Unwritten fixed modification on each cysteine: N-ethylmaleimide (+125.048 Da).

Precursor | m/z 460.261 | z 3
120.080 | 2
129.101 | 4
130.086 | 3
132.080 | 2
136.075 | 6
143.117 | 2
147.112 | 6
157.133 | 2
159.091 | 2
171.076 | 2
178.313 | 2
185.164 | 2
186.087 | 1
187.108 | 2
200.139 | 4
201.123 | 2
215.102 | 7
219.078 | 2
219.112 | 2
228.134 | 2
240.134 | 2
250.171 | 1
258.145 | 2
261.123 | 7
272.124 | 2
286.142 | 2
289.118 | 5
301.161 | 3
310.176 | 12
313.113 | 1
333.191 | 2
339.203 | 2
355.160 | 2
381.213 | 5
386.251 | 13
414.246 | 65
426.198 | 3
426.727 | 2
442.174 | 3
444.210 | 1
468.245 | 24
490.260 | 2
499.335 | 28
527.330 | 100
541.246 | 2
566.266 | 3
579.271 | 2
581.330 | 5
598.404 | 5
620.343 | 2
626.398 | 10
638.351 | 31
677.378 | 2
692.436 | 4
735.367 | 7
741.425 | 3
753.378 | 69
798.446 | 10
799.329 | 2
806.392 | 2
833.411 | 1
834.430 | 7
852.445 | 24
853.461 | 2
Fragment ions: 147.11 (y1 +K) | 310.18 (y2 +Y) | 381.21 (y3 +A) | 468.25 (y4 +S) | 581.33 (y5 +L) | 638.35 (y6 +G) | 753.38 (y7 +D) | 852.45 (y8 +V) | 426.73 (y8(2+)) | 301.16 (b3 +RGS) | 414.25 (b4 +L) | 527.33 (b5 +I) | 626.40 (b6 +V) | 741.43 (b7 +D) | 798.45 (b8 +G) | 129.10 (y1-18) | 130.09 (y1-17) | 620.34 (y6-18) | 735.37 (y7-18) | 834.43 (y8-18) | 386.25 (a4) | 499.34 (a5) | 598.40 (a6) | 187.11 (internal VD-28) | 201.12 (internal SL) | 215.10 (internal VD) | 240.13 (internal GSL-18) | 258.15 (internal GSL) | 272.12 (internal VDG) | 136.08 (Imm-Y)
ID: RGSLIVDGLSAYK (almost certain, 99%)
Mods: none | Monoisotopic mass: 1377.7616 Da | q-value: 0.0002 | Order taken from the database: R1-S3

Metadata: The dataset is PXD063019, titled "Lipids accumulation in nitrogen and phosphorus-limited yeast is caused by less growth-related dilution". The study covers Yarrowia lipolytica and Rhodotorula toruloides. Sample details: strain: IFO0880; material: cells; method: label-free data-dependent acquisition, Orbitrap Fusion Lumos. The proteins were cleaved with trypsin. Which fragmentation method? HCD.